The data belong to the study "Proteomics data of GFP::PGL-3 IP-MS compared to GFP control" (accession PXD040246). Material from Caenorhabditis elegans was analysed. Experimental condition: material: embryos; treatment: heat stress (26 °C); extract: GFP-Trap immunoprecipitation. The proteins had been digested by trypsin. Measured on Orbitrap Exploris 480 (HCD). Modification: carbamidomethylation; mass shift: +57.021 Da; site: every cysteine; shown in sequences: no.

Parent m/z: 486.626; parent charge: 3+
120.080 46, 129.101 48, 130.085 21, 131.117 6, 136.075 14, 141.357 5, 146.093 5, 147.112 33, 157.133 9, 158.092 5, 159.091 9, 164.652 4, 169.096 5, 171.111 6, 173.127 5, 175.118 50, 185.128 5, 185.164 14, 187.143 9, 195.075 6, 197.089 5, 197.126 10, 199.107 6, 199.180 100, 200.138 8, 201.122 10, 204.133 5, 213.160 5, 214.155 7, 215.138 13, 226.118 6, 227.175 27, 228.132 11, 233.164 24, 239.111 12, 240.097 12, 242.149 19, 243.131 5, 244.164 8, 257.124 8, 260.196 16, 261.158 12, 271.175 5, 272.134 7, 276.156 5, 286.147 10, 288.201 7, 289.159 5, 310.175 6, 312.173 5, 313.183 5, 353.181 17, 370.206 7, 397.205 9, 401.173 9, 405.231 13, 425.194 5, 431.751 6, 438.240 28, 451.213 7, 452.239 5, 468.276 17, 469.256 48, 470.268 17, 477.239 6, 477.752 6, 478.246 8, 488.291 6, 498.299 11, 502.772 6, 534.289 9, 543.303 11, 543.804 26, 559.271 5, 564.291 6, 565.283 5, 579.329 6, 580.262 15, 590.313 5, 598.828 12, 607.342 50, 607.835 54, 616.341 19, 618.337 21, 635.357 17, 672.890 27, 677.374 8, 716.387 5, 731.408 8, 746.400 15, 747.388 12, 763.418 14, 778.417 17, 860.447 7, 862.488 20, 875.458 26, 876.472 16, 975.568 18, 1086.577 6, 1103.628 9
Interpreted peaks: {"147.112": "y1 +K", "260.196": "y2 +L", "498.299": "y4 +TH", "635.357": "y5 +H", "763.418": "y6 +Q", "862.488": "y7 +V", "431.751": "y7++", "975.568": "y8 +L", "488.291": "y8++", "1103.628": "y9 +Q", "616.341": "y10++ +Q", "672.890": "y11++ +L", "227.175": "b2 +LL", "129.101": "y1-H2O", "130.085": "y1-NH3", "618.337": "y5-NH3", "746.400": "y6-NH3", "543.804": "y9-NH3++", "607.342": "y10-H2O++", "607.835": "y10-NH3++", "199.180": "a2", "370.206": "int. LQQ"}
Candidates:
1) LLQQLVQHTHLK (0.99)
PTMs: none
Elemental formula: C66H112N20O17
Calculated monoisotopic mass: 1456.8514 Da
Explained intensity: 41%
Bonds covered: 10 of 11
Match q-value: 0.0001
Taxon: Caenorhabditis elegans
Measured neutral mass: 1456.856 Da
Order taken from the database: T9-H10